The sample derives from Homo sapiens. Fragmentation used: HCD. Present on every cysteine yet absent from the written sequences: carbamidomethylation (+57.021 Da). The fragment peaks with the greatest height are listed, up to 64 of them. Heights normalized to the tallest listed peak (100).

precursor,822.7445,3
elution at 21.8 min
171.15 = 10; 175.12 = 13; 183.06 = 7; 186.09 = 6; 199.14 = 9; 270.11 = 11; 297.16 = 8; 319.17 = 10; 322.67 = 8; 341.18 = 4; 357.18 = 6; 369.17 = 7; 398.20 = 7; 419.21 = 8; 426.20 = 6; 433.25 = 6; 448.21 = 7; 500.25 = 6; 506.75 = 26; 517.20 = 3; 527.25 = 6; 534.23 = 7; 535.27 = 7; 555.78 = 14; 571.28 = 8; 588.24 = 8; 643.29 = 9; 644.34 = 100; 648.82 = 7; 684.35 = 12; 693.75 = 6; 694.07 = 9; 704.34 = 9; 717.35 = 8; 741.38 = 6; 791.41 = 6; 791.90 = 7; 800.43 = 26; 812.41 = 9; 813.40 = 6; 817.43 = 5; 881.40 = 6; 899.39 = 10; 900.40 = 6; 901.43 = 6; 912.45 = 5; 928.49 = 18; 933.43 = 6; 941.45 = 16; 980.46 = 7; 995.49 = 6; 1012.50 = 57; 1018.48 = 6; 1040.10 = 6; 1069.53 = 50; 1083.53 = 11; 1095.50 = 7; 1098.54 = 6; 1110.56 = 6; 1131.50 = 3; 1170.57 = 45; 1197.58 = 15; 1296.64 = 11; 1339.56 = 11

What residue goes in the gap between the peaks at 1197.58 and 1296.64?
Gap: 99.06 | Match: valine (V) | Residue mass: 99.07

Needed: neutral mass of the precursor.
2465.212 Da, which is the difference m/z − 1.00728 multiplied by 3.

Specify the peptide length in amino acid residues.
Number of residues: 25.

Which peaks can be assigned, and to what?
ion	m/z
y6	644.34
b10	1012.50
y11	1069.53
y12	1170.57
y8	800.43
b10(2+)	506.75
b9	941.45
b12	1197.58
y1	175.12
b6	684.35
internal GPD	270.11
b11	1083.53
b13	1296.64
y3	319.17
b8	812.41
y6(2+)	322.67
y4	448.21
b8-17(2+)	398.20
y11(2+)	535.27
b13(2+)	648.82
internal PDGV	369.17
internal AN	186.09
b7	741.38

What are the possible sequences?
(ac)-VVEGEKGAEAANVTGPDGVPVEGSR - 95%

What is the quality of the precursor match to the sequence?
The computed m/z is 822.7417; the error is therefore +3.3 ppm.

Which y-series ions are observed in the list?
y1, y3, y4, y6, y8, y11 and y12.

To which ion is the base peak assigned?
Assignment for m/z 644.34: y6, i.e. the last 6 residues (PVEGSR), charge 1+.

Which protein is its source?
Y-box-binding protein 3 (YBX3, P16989), residues 145 to 169.